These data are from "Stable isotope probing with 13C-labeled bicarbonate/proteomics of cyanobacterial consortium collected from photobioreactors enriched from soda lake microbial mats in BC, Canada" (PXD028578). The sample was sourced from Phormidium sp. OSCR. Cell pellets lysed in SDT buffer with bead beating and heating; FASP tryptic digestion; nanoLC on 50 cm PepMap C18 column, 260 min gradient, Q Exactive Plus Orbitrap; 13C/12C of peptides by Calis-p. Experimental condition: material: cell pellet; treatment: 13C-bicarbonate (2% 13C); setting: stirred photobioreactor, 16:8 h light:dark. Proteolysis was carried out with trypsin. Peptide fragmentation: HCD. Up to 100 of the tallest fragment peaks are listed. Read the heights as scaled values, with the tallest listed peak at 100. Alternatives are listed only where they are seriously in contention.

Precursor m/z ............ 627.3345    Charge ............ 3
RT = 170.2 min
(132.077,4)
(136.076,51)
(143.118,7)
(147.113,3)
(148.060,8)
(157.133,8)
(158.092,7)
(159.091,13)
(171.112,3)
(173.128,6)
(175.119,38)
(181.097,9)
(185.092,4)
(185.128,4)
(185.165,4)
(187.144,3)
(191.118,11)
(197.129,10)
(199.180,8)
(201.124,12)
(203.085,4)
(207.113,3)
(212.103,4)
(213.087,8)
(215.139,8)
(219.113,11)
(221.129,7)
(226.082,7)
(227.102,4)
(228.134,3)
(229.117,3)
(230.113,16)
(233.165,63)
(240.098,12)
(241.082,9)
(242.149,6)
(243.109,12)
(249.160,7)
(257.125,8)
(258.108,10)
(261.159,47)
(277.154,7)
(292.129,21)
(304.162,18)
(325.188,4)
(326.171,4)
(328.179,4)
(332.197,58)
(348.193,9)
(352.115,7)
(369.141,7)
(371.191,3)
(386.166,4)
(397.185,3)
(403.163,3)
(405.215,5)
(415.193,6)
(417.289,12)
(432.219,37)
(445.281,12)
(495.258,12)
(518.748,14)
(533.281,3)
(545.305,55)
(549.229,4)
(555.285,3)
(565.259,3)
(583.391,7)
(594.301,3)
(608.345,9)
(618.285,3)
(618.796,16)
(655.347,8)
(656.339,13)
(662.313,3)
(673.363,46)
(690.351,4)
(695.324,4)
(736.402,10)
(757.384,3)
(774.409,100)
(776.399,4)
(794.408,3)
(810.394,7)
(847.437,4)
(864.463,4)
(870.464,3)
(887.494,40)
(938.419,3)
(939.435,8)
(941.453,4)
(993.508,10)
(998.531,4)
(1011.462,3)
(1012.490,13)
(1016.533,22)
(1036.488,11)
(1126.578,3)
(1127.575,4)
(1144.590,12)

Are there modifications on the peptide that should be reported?
No.

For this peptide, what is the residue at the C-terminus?
R (arginine).

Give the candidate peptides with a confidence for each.
IFALYQQELTQLQER
Confidence: very high, 99%

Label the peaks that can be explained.
- 136.08: immonium Y
- 157.13: internal-AL-CO
- 158.09: y1-NH3
- 175.12: y1
- 185.13: internal-AL
- 187.14: internal-LT-CO
- 191.12: internal-FA-CO
- 197.13: internal-LT-H2O
- 212.10: internal-TQ-H2O
- 215.14: internal-LT
- 219.11: internal-FA
- 230.11: internal-TQ
- 233.17: a2
- 240.10: internal-QE-H2O
- 242.15: internal-QL
- 249.16: internal-LY-CO
- 257.13: internal-QQ
- 258.11: internal-QE
- 261.16: b2
- 277.15: internal-LY
- 292.13: internal-YQ
- 304.16: y2
- 328.18: y5-H2O++
- 332.20: b3
- 348.19: internal-ALY
- 371.19: internal-QEL
- 386.17: internal-QQE
- 405.22: internal-LYQ
- 415.19: y3-NH3
- 432.22: y3
- 445.28: b4
- 495.26: internal-FALY
- 545.31: y4
- 549.23: internal-YQQE
- 608.35: b5
- 655.35: y5-H2O
- 656.34: y5-NH3
- 673.36: y5
- 736.40: b6
- 757.38: y6-NH3
- 774.41: y6
- 847.44: b7-NH3
- 864.46: b7
- 870.46: y7-NH3
- 887.49: y7
- 993.51: b8
- 998.53: y8-H2O
- 1016.53: y8
- 1126.58: y9-H2O
- 1127.58: y9-NH3
- 1144.59: y9

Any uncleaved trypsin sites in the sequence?
None.

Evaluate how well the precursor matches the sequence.
The error is -1.2 ppm relative to the theoretical m/z of 627.3353.

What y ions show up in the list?
y1, y2, y3, y4, y5, y6, y7, y8 and y9.